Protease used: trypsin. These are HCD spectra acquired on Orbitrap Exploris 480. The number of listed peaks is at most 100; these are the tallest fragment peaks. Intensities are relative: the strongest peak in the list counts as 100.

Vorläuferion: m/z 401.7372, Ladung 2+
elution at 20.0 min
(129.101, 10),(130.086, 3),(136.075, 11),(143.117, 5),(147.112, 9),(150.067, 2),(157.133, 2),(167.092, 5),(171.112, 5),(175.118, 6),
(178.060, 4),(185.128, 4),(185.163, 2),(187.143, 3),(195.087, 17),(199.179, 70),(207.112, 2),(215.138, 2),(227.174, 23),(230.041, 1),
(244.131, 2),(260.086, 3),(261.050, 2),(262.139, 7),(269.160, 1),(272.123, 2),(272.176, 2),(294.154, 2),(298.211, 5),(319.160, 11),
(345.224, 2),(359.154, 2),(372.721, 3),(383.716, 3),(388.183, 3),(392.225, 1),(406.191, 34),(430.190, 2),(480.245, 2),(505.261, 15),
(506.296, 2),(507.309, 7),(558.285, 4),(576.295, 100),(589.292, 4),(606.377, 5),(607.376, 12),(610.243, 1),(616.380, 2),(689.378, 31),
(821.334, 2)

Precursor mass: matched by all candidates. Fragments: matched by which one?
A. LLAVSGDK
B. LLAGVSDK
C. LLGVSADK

Choose A, LLAVSGDK. b and y ions with a match: 9 for A, 7 for B and 5 for C.

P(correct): 99%
What each peak is: 129.10: y1-H2O, 130.09: y1-NH3, 143.12: internal-AV-CO, 147.11: y1, 157.13: internal-LA-CO, 171.11: internal-AV, 185.13: internal-LA, 195.09: y4-NH3^2+, 199.18: a2, 227.17: b2, 244.13: y2-H2O, 260.09: internal-SGD, 262.14: y2, 298.21: b3, 319.16: y3, 359.15: internal-VSGD, 388.18: y4-H2O, 406.19: y4, 505.26: y5, 558.29: y6-H2O, 576.30: y6, 689.38: y7